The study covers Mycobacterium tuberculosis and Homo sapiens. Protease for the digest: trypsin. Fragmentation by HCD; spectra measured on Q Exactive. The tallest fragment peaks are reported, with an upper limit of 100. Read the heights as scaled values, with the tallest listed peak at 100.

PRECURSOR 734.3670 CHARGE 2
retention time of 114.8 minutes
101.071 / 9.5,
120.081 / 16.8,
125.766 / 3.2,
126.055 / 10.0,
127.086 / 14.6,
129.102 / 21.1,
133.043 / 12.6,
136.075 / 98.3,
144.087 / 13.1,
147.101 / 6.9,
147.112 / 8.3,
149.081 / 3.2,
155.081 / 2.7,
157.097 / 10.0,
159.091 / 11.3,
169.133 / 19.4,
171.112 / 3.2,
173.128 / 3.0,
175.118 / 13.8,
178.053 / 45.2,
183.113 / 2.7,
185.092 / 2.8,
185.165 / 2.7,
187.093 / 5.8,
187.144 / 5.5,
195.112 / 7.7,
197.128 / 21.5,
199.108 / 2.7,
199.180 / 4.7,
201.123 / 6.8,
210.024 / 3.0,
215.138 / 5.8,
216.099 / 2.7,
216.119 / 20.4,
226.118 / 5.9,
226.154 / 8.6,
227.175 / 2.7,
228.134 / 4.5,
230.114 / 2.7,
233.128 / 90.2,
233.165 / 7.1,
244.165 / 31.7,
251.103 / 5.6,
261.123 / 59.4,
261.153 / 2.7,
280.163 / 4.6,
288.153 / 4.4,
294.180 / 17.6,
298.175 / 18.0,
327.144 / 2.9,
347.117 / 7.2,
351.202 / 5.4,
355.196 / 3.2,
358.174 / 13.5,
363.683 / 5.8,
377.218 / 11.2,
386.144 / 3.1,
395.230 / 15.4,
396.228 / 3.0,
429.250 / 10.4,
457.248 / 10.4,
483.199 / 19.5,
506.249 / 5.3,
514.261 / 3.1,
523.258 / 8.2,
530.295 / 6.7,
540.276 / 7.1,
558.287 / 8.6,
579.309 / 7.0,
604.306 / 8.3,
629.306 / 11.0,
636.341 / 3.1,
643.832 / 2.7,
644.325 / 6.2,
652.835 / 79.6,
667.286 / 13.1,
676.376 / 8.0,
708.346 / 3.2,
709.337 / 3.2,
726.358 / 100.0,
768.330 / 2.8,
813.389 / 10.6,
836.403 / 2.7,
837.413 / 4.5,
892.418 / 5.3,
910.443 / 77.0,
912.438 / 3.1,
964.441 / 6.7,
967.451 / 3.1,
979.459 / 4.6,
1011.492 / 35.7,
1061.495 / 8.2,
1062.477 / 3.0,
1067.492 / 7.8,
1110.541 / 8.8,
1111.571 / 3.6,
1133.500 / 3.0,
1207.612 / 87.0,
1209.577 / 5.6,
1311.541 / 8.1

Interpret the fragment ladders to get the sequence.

The precursor has m/z 734.3670 and charge 2+, which gives a neutral mass of 1466.719 Da.

Stepping through the y ions from the C-terminus, beginning from water plus a proton (19.018):
y1 147.112: +128.094 = K
y2 244.165: +97.053 = P
y(n) 629.306: +385.141 = an open gap
y(n) 726.358: +97.052 = P
y(n) 813.389: +87.031 = S
y(n) 910.443: +97.054 = P
y(n) 1011.492: +101.049 = T
y(n) 1207.612: +196.120 = a gap that fits P + V (order open)
Gap from the last y ion to MH+: 260.11 = a gap that fits L/I + M(+15.99), or P + Y (order open)

In the b series, reading runs from the N-terminus and begins at a proton (1.007):
b2 261.123: +260.116 = a gap that fits L/I + M(+15.99), or P + Y (order open)
b3 358.174: +97.051 = P
b4 457.248: +99.074 = V
b5 558.287: +101.039 = T

Sequence with mass gaps: [260.116]PVTPSP[385.141]PK.

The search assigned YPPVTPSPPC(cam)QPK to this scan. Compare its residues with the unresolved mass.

YP weighs 260.116, for the gap of 260.116.
PC(cam)Q weighs 385.142, for the gap of 385.141.
Calculated mass 1466.723 Da; observed 1466.719 Da.

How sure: secure, 99%
Explained peaks: immonium Q = 101.07; y(1)-H2O = 129.10; immonium C(cam) = 133.04; immonium Y = 136.08; y(1) = 147.11; int PS-CO = 157.10; int PV-CO = 169.13; int TP-CO = 171.11; int VT-CO = 173.13; int VT-H2O = 183.11; int PS = 185.09; int PP = 195.11; int PV = 197.13; int TP = 199.11; int VT = 201.12; int QP = 226.12; y(2)-H2O = 226.15; a(2) = 233.13; y(2) = 244.17; b(2) = 261.12; int PVT-H2O = 280.16; int PPV = 294.18; int PVT = 298.18; y(3)-NH3 = 355.20; b(3) = 358.17; y(6)++ = 363.68; int PPVT = 395.23; a(4) = 429.25; b(4) = 457.25; int PPC(cam)Q = 483.20; y(9)++ = 506.25; a(5) = 530.30; b(5)-H2O = 540.28; b(5) = 558.29; int PPVTPS = 579.31; y(11)++ = 604.31; y(5) = 629.31; y(12)-H2O++ = 643.83; y(12)-NH3++ = 644.33; y(12)++ = 652.84; int PSPPC(cam)Q = 667.29; y(6)-NH3 = 709.34; y(6) = 726.36; y(7) = 813.39; y(8) = 910.44; y(9) = 1011.49; y(11) = 1207.61